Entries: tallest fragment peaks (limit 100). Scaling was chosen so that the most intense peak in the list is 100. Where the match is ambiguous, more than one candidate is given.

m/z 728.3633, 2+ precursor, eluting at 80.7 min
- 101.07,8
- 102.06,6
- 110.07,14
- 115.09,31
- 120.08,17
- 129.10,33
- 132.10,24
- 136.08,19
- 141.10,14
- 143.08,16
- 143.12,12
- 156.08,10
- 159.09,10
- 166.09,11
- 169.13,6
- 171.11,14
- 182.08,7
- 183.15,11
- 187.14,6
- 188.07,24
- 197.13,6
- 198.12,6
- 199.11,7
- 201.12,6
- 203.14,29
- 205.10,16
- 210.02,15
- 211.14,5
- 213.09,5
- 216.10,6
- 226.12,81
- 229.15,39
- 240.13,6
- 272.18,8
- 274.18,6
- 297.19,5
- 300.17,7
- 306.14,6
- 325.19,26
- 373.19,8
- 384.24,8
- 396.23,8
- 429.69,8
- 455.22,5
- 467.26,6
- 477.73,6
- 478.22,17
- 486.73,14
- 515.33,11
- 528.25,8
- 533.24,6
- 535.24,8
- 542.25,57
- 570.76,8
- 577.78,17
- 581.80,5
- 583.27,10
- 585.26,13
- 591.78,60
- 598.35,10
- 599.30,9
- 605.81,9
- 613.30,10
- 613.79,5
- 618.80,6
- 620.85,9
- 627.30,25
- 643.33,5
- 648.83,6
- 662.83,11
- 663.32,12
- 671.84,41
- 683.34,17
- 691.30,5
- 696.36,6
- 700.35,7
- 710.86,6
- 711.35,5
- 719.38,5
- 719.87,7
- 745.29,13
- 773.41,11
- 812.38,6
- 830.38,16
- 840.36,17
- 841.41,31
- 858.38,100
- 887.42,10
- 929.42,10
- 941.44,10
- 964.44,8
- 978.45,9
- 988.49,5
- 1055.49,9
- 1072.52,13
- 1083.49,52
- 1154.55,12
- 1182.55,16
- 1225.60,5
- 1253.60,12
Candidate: ESRPDC[Carbamidomethyl]LPQVAAL [0.99]
Modifications: carbamidomethylation on C6 | Calculated mass: 1454.7188 Da | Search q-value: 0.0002 | Source protein: Delta-1-pyrroline-5-carboxylate synthase (ALDH18A1, P54886) | Organism: Homo sapiens | Neutral mass: 1454.712 Da | Order taken from the database: E1-R3, P4-D5
Assigned peaks: b7 858.38, b10(2+) 591.78, b9(2+) 542.25, b9 1083.49, y2 203.14, int. PQV 325.19, b11(2+) 627.30, y1 132.10, b8(2+) 478.22, b7-H2O 840.36, b10 1182.55, a7 830.38, b5 585.26, b6 745.29, b12(2+) 13C 663.32, b11 1253.60, b12(2+) 662.83, b10-NH3(2+) 583.27, y6 598.35, a9 1055.49, int. PQVA 396.23, b7(2+) 429.69, immonium Q 101.07, b3 373.19, a1 102.06, b9-H2O(2+) 533.24, y3 274.18, int. PQVAA 467.26, a11 1225.60

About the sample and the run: Sample organism: Homo sapiens. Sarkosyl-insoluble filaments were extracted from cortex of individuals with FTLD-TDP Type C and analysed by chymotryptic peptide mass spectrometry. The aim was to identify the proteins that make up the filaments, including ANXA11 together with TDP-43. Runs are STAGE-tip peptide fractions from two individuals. The sample: material: prefrontal cortex, sarkosyl-insoluble filament extract; clinical group: FTLD-TDP type C; extract: sarkosyl-insoluble, chymotrypsin digest; fraction: 2. Protease for the digest: chymotrypsin. Fragmentation by HCD; spectra measured on Q Exactive Plus.